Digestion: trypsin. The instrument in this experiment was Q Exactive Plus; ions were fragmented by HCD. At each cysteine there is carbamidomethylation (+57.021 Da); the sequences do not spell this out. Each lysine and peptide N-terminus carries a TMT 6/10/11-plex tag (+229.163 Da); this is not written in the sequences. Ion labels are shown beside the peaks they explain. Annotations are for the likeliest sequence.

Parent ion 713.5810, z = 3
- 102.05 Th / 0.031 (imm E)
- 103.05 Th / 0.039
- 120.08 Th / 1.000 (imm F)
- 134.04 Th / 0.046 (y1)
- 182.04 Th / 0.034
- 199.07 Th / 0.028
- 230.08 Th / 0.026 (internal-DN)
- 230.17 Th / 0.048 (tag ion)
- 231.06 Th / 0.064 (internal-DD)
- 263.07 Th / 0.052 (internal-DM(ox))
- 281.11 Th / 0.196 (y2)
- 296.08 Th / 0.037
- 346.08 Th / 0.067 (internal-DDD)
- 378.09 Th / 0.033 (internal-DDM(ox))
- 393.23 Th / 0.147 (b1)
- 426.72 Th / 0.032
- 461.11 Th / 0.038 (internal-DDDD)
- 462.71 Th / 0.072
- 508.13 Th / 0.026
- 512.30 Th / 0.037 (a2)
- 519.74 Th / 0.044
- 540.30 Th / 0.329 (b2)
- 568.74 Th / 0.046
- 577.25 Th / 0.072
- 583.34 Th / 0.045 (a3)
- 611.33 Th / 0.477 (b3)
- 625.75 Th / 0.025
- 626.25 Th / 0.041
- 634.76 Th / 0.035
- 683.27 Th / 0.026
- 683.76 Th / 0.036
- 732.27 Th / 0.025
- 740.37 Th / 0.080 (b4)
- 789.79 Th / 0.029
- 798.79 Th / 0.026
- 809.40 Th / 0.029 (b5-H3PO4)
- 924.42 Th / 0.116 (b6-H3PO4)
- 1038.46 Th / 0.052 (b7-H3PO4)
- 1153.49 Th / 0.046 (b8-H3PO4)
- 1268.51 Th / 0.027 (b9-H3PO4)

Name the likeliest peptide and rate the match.
YFAES(ph)DNDDDDDM(ox)FD [0.99]

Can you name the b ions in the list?
b1, b2, b3 and b4.

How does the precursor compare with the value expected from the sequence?
Error +1.2 ppm vs. calculated m/z 713.5802.

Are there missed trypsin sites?
Missed cleavages: none.